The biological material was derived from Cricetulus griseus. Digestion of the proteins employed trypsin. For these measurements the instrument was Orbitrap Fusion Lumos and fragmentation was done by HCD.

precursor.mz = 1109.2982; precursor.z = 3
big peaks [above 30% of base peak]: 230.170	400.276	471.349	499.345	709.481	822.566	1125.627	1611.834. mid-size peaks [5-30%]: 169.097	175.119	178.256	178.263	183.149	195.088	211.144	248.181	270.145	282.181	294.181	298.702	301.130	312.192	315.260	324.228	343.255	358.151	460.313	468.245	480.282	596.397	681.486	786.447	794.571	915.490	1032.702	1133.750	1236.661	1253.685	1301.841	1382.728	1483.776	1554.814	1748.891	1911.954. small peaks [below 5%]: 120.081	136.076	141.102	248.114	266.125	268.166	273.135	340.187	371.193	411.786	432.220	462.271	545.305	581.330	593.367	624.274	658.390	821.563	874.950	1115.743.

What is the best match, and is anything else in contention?
- (tmt)-LGVPLLPLTPAIYHGATEQPIEQLLQER (prob. 0.99)

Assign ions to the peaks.
imm Y	136.076
internal PA-CO	141.102
internal PA	169.097
y1	175.119
internal PL-CO	183.149
internal HG	195.088
internal PL	211.144
cleaved tag	230.170
internal HGA	266.125
internal TPA	270.145
internal YH-CO	273.135
internal PAI	282.181
internal PLT-H2O	294.181
internal YH	301.130
internal PLT	312.192
a1	315.260
internal PLL	324.228
internal PIE	340.187
b1	343.255
internal YHG	358.151
internal IEQ	371.193
b2	400.276
y3	432.220
internal EQPI	468.245
a3	471.349
internal PLTPA	480.282
b3	499.345
y4	545.305
internal PIEQL	581.330
internal PLTPAI	593.367
b4	596.397
y5	658.390
a5	681.486
b5	709.481
y6	786.447
a6	794.571
b6	822.566
y15²⁺	874.950
y7	915.490
b8	1032.702
b9-H2O	1115.743
y9	1125.627
b9	1133.750
y10-NH3	1236.661
y10	1253.685
b11	1301.841
y11	1382.728
y12	1483.776
y13	1554.814
y14	1611.834
y15	1748.891
y16	1911.954